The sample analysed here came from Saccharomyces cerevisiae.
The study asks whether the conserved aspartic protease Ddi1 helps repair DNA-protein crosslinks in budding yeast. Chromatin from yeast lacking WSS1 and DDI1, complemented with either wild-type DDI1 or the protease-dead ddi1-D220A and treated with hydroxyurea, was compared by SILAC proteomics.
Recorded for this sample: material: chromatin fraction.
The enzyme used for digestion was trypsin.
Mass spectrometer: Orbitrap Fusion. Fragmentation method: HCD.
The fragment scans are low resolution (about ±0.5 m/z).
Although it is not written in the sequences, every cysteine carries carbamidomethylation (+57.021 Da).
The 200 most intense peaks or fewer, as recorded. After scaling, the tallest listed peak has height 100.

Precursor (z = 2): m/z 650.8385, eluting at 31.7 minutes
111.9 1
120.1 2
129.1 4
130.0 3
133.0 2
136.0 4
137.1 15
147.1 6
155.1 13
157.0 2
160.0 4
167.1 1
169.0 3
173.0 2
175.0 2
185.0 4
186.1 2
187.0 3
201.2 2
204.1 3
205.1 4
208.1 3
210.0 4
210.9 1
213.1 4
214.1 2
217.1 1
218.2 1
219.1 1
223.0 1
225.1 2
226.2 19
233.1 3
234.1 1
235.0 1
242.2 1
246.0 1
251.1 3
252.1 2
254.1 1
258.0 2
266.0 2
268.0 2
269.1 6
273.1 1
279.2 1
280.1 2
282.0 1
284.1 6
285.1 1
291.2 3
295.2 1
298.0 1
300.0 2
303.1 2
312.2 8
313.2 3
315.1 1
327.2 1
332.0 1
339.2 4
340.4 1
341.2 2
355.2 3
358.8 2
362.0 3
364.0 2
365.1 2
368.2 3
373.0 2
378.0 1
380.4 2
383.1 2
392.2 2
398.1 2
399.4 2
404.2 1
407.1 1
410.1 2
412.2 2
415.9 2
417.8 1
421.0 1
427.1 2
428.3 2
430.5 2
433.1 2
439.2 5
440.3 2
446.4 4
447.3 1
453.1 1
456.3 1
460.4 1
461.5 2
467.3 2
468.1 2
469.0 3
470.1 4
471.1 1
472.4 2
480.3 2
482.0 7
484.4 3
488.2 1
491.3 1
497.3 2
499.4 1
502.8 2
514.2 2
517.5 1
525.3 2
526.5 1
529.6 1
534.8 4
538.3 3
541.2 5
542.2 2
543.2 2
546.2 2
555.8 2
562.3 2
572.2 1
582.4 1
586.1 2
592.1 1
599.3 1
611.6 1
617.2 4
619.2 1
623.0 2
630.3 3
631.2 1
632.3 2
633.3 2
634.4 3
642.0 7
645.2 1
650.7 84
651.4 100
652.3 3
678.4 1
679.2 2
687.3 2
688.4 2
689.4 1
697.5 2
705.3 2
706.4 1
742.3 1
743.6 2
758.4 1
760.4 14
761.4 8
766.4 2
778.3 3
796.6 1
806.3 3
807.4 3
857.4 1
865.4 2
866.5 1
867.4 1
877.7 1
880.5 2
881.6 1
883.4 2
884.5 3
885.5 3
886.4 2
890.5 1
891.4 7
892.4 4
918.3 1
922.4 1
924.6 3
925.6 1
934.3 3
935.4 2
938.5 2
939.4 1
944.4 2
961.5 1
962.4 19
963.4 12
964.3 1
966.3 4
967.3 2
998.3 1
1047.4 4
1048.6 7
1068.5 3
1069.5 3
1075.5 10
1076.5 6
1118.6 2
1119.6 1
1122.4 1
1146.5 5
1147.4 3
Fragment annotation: y1 +K[Label:13C(6)15N(2)] = 155.1; y3 +IA = 339.2; y5 +MA = 541.2; y9 = 1047.4; b2 +R[Label:13C(6)15N(4)]S = 254.1; b3 +E = 383.1; b4 +Y = 546.2; b5 +V = 645.2; b6 +D = 760.4; b7 +M = 891.4; b8 +A = 962.4; b8(2+) = 482.0; b9 +I = 1075.5; b10 +A = 1146.5; y1-H2O = 137.1; y2-H2O = 208.1; b6-H2O = 742.3; b8-H2O = 944.4; a3 = 355.2; y2 or a2 = 226.2; p-H2O(2+) = 642.0; imm Y = 136.0; b6 iso1 = 761.4; b7 iso1 = 892.4; b8 iso1 = 963.4; b9 iso1 = 1076.5; b10 iso1 = 1147.4
Peptide call: R[Label:13C(6)15N(4)]SEYVDMAIAK[Label:13C(6)15N(2)]
Posterior probability: 0.99
PTMs: a heavy SILAC label on R1 and a heavy SILAC label on K11; Explained intensity: 25%; Bond coverage: 9 of 10; Protein match: DNA-directed RNA polymerase I subunit RPA190 (RPA190, P10964); Organism: Saccharomyces cerevisiae; Precursor neutral mass: 1299.662 Da